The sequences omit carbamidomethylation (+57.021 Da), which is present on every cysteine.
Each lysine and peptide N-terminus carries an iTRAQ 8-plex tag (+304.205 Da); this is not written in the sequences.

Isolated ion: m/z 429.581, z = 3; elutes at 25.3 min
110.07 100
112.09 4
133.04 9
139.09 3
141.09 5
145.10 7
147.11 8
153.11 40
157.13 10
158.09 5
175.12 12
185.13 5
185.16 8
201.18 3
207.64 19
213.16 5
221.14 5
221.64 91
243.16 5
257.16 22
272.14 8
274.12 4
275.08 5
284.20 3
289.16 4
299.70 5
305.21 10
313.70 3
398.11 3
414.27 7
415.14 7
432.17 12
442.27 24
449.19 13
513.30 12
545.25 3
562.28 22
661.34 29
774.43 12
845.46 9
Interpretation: HAIVICNR (0.99)
Mods: only the fixed ones; Theoretical neutral mass: 1285.7232 Da; Matched intensity: 79%; Bond coverage: 7 of 7; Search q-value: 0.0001; From protein: Coatomer subunit alpha (COPA, A0A452EPZ3); Neutral mass: 1285.721 Da; Order taken from the database: none
Fragment matches:
110.07 100 Imm-H
112.09 4 Imm-R-NH3
133.04 9 Imm-C(cam)
139.09 3 ?
141.09 5 ?
145.10 7 ?
147.11 8 ?
153.11 40 ?
157.13 10 internal-AI-CO
158.09 5 y_1-NH3
175.12 12 y_1
185.13 5 internal-AI
185.16 8 internal-IV-CO
201.18 3 ?
207.64 19 ?
213.16 5 internal-IV
221.14 5 ?
221.64 91 b_1 2+
243.16 5 ?
257.16 22 b_2 2+
272.14 8 y_2-NH3
274.12 4 internal-IC
275.08 5 internal-CN
284.20 3 internal-AIV
289.16 4 y_2
299.70 5 ?
305.21 10 ?
313.70 3 b_3 2+
398.11 3 ?
414.27 7 a_1
415.14 7 ?
432.17 12 y_3-NH3
442.27 24 b_1
449.19 13 y_3
513.30 12 b_2
545.25 3 y_4-NH3
562.28 22 y_4
661.34 29 y_5
774.43 12 y_6
845.46 9 y_7

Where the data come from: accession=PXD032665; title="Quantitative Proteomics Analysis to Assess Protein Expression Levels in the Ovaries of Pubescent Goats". Sampled organism(s): Capra hircus. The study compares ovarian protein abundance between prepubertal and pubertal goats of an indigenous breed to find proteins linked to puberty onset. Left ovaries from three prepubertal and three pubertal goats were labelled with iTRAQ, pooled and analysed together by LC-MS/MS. The proteins had been digested by trypsin. The instrument was Q Exactive HF.